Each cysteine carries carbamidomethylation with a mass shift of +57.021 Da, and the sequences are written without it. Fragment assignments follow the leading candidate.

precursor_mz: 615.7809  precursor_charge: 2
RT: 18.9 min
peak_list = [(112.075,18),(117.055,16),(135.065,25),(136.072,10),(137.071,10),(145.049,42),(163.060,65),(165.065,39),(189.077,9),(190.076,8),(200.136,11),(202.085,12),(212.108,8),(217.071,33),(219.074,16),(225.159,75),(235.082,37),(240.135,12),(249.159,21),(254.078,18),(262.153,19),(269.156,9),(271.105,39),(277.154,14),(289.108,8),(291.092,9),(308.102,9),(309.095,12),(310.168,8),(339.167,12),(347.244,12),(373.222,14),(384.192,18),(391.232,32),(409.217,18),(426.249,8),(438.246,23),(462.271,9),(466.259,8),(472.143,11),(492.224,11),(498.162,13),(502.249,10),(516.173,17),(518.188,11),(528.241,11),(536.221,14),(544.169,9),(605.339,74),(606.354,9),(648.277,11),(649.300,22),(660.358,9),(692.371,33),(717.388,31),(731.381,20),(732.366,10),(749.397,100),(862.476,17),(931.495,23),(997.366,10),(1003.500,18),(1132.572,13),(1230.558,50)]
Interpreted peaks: y7 = 749.397, y5 = 605.339, b3-98 = 271.105, y6 = 692.371, y9-98 = 931.495, y7-18 = 731.381, y2 = 262.153, b4-98 = 384.192, y3 = 409.217, y8 = 862.476, b2 = 202.085, b6-98 = 528.241, y7-17 = 732.366, y9-98^2+ = 466.259
Call: SNS[+79.9663]LGSPVFSR
Confidence in the match: 98%
Molecular formula: C49H80N15O20P
Error: +2.5 ppm
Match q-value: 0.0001
Precursor neutral mass: 1229.547 Da
Order not shown by the fragments: S1-N2, P7-V8, S10-R11

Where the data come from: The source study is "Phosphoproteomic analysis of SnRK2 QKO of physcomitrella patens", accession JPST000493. Sample conditions: organism: Physcomitrella patens. Protease for the digest: trypsin. Spectra were acquired on TripleTOF 5600.